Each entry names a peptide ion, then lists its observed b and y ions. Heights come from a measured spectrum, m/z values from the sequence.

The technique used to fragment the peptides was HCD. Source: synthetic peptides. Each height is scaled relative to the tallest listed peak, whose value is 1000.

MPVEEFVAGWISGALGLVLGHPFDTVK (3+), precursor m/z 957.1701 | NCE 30
[147.1128, 236] <y1>, [328.1689, 264] <b3>, [457.2115, 224] <b4>, [586.2542, 91] <b5>, [641.8613, 92] <y12^2>, [706.3770, 1000] <y6>, [733.3225, 314] <b6>, [832.3909, 228] <b7>, [843.4359, 234] <y7>, [862.4907, 82] <y17^2>,
[900.4574, 689] <y8>, [903.4280, 85] <b8>, [960.4495, 303] <b9>, [984.0411, 254] <y19^2>, [1013.5414, 666] <y9>, [1019.5596, 204] <y20^2>, [1112.6099, 433] <y10>, [1146.5288, 348] <b10>, [1225.6940, 134] <y11>, [1259.6129, 90] <b11>,
[1282.7155, 503] <y12>, [1395.7994, 237] <y13>, [1523.8580, 80] <y15>, [1610.8900, 81] <y16>

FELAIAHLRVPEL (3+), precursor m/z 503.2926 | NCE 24
[132.1019, 34] <y1>, [277.1183, 286] <b2>, [358.1973, 44] <y3>, [390.2024, 22] <b3>, [391.7134, 10] <b7^2>, [432.2585, 24] <y7^2>, [457.2657, 9] <y4>, [461.2395, 10] <b4>, [467.7771, 29] <y8^2>, [524.3191, 48] <y9^2>,
[526.3060, 8] <b9^2>, [559.8376, 193] <y10^2>, [574.3235, 4] <b5>, [575.8402, 13] <b10^2>, [613.3668, 24] <y5>, [616.3797, 1000] <y11^2>, [624.3666, 4] <b11^2>, [645.3607, 3] <b6>, [680.9010, 263] <y12^2>, [688.8879, 45] <b12^2>,
[726.4509, 34] <y6>, [863.5098, 23] <y7>, [934.5469, 17] <y8>, [1047.6310, 3] <y9>

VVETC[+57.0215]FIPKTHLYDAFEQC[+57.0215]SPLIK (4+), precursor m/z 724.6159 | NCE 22
[147.1128, 215] <y1>, [260.1969, 86] <y2>, [359.2018, 90] <y6^2>, [423.2311, 206] <y7^2>, [470.3337, 170] <y4>, [487.7524, 110] <y8^2>, [557.3657, 358] <y5>, [561.2866, 111] <y9^2>, [592.2993, 110] <b15^3>, [641.3221, 72] <b16^3>,
[684.3363, 315] <b17^3>, [713.3816, 166] <b12^2>, [717.3964, 703] <y6>, [727.0225, 168] <b18^3>, [780.3660, 83] <b19^3>, [845.4550, 411] <y7>, [849.4175, 160] <b7>, [852.4267, 147] <b14^2>, [887.9453, 324] <b15^2>, [899.7733, 1000] <y22^3>,
[961.4795, 320] <b16^2>, [974.4976, 133] <y8>, [975.4931, 104] <y16^2>, [1026.0007, 282] <b17^2>, [1074.5652, 84] <b9>